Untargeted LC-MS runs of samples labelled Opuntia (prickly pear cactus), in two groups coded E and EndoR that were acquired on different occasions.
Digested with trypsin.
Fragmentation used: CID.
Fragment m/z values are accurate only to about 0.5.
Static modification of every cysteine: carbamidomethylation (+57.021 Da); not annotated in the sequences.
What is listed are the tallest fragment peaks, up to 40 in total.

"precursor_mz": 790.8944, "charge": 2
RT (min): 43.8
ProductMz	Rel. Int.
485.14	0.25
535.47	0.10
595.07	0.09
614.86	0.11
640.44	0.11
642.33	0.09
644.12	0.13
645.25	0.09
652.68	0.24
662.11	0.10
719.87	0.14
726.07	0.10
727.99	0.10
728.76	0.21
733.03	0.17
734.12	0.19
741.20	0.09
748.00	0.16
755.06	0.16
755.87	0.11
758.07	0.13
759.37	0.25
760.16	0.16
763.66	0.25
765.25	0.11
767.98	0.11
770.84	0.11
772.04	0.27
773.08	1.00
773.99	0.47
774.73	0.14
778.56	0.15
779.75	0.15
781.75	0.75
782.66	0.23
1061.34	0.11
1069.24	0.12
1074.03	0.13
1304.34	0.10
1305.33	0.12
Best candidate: YLTENNLASEGELK
Assignment confidence: 60%
Neutral mass: 1579.774 Da
Fragment matches:
662.11,y_6
781.75,precursor-H2O²⁺